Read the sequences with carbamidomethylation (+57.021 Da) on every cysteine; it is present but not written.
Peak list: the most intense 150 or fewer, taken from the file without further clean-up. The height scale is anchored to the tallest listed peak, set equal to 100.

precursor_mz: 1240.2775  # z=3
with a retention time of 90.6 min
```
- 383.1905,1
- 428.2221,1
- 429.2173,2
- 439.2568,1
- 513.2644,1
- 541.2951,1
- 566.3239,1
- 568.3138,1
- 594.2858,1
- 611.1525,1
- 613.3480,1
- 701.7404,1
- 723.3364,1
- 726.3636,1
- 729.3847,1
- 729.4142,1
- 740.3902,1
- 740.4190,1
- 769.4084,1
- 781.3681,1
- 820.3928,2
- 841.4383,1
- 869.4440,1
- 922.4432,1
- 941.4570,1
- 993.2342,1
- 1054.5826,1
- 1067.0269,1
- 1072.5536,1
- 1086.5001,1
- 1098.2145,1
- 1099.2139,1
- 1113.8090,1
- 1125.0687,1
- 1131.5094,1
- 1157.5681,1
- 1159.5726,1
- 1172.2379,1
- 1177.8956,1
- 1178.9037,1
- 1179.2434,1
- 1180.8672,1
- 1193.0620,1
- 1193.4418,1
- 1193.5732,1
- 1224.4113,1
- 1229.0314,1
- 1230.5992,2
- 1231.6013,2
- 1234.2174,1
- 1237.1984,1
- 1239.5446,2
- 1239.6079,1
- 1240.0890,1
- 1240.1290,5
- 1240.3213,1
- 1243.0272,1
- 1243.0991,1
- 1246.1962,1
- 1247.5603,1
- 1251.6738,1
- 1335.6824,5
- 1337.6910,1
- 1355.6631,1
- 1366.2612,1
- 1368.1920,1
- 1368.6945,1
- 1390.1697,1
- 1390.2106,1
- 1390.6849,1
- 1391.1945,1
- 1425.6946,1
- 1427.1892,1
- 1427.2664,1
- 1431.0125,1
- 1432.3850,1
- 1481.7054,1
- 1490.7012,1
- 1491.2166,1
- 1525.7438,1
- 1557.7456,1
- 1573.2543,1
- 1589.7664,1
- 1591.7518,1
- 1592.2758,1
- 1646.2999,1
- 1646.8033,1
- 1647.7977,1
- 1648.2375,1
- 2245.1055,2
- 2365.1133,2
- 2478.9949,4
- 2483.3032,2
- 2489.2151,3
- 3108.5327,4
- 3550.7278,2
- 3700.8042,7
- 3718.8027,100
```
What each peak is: 1335.6824 y12; 2245.1055 y20; 2489.2151 y22; 1368.1920 y24^2+; 1425.6946 y25^2+; 1589.7664 y28^2+; 1646.2999 y29^2+; 428.2221 b4; 541.2951 b5; 740.3902 b7; 869.4440 b8; 1131.5094 b10; 1230.5992 b11; 1390.1697 b25^2+; 922.4432 y8-18; 1481.7054 y26-17^2+; 841.4383 a8; 3718.8027 parent; 1231.6013 b11 isotope; 1368.6945 y24^2+ isotope; 1646.8033 y29^2+ isotope
Putative peptide: AVQELAQEDFVMLNLIHETSDPNLAPDGHYVPR
Match confidence: toss-up
Lower-ranked matches: none
Measured neutral mass: 3717.811 Da

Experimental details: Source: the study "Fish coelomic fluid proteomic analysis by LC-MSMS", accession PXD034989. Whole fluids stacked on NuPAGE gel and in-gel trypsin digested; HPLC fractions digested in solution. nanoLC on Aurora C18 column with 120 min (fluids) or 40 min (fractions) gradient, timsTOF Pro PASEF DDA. Enzymatic digestion was performed using trypsin. MS used: timsTOF Pro.